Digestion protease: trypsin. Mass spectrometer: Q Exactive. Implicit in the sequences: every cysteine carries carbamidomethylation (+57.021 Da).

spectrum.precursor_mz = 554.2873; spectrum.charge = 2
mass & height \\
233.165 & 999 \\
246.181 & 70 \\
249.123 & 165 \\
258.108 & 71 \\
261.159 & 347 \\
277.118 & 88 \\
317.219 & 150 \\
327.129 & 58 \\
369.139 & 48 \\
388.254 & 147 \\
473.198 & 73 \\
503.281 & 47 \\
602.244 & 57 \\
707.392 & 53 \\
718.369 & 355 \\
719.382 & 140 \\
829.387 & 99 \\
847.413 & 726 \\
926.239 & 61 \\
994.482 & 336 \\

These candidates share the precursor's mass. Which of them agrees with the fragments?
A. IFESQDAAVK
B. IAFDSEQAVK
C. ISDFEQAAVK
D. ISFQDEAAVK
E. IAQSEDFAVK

A fits best.

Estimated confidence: 99%
Ions assigned: 246.181 is y2; 317.219 is y3; 388.254 is y4; 503.281 is y5; 718.369 is y7; 847.413 is y8; 994.482 is y9; 261.159 is b2; 233.165 is a2; 249.123 is int(FE-CO); 258.108 is int(DAA); 277.118 is int(FE)